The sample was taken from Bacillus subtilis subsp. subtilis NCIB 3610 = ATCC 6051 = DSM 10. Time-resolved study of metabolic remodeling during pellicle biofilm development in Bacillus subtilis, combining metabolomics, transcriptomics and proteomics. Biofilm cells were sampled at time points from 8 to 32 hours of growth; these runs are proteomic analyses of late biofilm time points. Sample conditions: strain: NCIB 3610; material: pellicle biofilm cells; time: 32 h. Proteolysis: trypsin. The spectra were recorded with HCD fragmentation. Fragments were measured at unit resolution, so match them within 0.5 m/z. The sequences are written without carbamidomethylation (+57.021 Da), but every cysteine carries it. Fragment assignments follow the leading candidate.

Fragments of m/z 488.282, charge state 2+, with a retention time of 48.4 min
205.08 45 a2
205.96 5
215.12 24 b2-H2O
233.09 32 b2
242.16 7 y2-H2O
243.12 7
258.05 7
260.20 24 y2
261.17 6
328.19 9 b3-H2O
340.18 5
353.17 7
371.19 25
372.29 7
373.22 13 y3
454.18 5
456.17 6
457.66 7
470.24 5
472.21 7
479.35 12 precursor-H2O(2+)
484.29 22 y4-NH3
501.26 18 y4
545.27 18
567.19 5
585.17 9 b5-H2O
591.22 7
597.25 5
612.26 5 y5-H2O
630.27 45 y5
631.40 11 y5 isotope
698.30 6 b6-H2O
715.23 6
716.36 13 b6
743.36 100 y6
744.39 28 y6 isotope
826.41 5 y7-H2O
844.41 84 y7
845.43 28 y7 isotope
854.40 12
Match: MTLEQLLK
Confidence: 99%
Elemental formula: C43H78N10O13S | Calculated monoisotopic mass: 974.5471 Da | Taxon: Bacillus subtilis | Order not fixed by the main ion series: L7-K8